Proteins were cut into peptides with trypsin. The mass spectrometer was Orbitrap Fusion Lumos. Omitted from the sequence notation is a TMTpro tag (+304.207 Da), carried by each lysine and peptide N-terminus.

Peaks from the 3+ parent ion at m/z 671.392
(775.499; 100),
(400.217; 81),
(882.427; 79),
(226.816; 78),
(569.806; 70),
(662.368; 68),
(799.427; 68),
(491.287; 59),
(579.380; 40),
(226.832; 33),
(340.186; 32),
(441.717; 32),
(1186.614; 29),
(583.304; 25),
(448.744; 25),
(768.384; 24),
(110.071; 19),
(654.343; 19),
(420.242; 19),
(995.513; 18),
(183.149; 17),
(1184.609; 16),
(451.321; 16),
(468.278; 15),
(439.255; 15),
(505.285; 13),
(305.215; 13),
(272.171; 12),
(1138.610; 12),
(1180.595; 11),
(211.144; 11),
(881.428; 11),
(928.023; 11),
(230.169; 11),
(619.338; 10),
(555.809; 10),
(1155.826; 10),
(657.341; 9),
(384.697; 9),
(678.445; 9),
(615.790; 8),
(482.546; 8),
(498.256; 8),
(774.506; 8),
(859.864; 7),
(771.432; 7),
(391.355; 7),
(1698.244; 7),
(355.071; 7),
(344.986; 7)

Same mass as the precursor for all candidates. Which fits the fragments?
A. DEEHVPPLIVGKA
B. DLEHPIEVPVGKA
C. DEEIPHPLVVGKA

It's B: DLEHPIEVPVGKA.

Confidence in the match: firm, 99%
Annotation: immonium H at 110.071 | internal PI-28 at 183.149 | internal PI at 211.144 | intact tag at 305.215 | internal PIE at 340.186 | b4(2+) at 400.217 | b1 at 420.242 | internal PIEV at 439.255 | b5(2+) at 448.744 | b6(2+) at 505.285 | b7(2+) at 569.806 | y3 at 579.380 | b8(2+) at 619.338 | b3 at 662.368 | y4 at 678.445 | a4 at 771.432 | y5 at 775.499 | b4 at 799.427 | b7 at 1138.610